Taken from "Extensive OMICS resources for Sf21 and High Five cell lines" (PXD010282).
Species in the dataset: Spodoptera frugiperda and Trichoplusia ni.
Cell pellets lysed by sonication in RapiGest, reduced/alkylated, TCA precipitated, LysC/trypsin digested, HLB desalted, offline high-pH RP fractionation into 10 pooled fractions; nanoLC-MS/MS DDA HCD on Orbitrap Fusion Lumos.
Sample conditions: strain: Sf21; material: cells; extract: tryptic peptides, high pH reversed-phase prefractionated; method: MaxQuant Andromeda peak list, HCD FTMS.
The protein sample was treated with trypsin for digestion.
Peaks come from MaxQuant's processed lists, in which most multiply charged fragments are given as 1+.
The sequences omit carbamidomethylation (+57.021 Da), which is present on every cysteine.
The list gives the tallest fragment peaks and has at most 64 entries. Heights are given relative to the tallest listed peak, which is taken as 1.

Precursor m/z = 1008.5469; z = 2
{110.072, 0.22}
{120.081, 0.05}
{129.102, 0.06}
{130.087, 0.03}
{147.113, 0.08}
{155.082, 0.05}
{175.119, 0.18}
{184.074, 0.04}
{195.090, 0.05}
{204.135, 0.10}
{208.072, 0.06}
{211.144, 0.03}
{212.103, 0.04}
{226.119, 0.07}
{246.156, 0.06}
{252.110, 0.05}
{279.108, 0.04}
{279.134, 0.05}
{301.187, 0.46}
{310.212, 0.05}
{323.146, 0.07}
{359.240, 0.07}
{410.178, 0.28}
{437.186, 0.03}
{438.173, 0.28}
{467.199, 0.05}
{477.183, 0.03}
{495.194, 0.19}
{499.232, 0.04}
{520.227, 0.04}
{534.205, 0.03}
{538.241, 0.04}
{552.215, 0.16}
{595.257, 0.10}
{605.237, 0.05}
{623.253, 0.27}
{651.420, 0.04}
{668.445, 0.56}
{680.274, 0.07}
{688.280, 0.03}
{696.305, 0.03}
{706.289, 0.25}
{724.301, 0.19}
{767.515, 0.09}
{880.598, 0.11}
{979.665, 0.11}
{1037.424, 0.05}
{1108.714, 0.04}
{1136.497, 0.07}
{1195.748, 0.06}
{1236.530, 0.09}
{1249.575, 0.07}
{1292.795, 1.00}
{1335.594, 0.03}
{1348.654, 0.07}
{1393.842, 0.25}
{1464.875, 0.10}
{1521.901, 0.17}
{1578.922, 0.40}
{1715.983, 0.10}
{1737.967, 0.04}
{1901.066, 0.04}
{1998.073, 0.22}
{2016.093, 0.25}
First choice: DAGGHGGATPSEVLVPLVLAR (0.99)
PTMs: none
Elemental formula: C88H146N26O28
Monoisotopic mass: 2015.0800 Da
Matched intensity: 77%
Cleavages seen: 16 of 20
Precursor neutral mass: 2015.079 Da
Residues whose order the peaks leave open: A2-G4, P16-V18
Annotated peaks:
175.119  y1
246.156  y2
359.240  y3
668.445  y6
767.515  y7
880.598  y8
979.665  y9
1108.714  y10
1195.748  y11
1292.795  y12
1393.842  y13
1464.875  y14
1521.901  y15
1578.922  y16
1715.983  y17
1901.066  y20
438.173  b5
495.194  b6
552.215  b7
623.253  b8
724.301  b9
1037.424  b12
1136.497  b13
1249.575  b14
1348.654  b15
651.420  y6-NH3
477.183  b6-H2O
534.205  b7-H2O
605.237  b8-H2O
706.289  b9-H2O
410.178  a5
467.199  a6
595.257  a8
696.305  a9
2016.093  precursor
211.144  internal PL
252.110  internal GGH
310.212  internal LVP
323.146  internal AGGH
110.072  immonium H